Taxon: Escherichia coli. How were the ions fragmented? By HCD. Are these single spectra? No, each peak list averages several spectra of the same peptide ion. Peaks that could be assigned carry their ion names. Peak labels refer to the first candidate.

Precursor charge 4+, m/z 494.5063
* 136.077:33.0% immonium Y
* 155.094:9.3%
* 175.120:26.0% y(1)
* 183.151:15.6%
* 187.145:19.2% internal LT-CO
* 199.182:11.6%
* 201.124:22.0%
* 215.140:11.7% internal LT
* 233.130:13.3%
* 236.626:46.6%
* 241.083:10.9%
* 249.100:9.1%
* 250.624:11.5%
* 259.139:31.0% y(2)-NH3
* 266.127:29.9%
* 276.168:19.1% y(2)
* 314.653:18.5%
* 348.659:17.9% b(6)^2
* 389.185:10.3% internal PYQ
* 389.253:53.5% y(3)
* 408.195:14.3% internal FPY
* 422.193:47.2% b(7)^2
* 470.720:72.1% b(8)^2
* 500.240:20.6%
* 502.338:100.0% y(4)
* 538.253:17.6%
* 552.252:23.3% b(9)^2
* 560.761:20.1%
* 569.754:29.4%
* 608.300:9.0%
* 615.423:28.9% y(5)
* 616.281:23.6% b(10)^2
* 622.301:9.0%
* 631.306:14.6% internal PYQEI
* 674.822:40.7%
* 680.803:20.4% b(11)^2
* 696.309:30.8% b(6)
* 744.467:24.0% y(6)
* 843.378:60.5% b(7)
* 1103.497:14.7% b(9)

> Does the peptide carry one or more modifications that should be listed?
No, none.

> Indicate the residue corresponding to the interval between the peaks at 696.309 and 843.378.
Delta = 147.069; match: phenylalanine (F) (residue mass 147.068).

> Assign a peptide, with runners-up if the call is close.
ASRHEDFPYQEILLTR (99%)

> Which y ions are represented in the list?
y1, y2, y3, y4, y5 and y6.

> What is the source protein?
Transcriptional repressor MprA (mprA, P0ACR9), residues 16 to 31.

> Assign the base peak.
m/z 502.338, ion y(4), the last 4 residues (LLTR), charge 1+.